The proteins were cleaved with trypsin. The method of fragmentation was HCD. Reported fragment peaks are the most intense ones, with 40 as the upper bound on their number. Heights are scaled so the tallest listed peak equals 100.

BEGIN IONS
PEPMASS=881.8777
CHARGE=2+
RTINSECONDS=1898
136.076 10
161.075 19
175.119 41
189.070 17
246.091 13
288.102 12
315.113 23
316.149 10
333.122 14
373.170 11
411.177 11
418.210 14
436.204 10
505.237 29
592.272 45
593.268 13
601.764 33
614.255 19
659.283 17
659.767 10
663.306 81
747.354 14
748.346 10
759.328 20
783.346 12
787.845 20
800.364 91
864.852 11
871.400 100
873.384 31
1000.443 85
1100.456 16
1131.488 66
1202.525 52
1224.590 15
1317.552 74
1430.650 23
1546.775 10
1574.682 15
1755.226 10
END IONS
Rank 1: GMGSLDAMEAHASSQDR
Probability: 99%
Formula: C68H111N23O28S2 | Precursor mass error: -0.1 ppm | Matched intensity: 86% | Backbone bonds with an ion: 14 of 16
Identified fragments:
mz,ion
161.075,a2
175.119,y1
189.070,b2
246.091,b3
315.113,b4-H2O
316.149,internal SLD
333.122,b4
373.170,internal GSLD
418.210,y3
436.204,y8(2+)
505.237,y4
592.272,y5
601.764,y11(2+)
614.255,b7-H2O
659.283,y12(2+)
663.306,y6
759.328,y14(2+)
783.346,y7-NH3
787.845,y15(2+)
800.364,y7
871.400,y8
1000.443,y9
1100.456,b11
1131.488,y10
1202.525,y11
1317.552,y12
1430.650,y13
1574.682,y15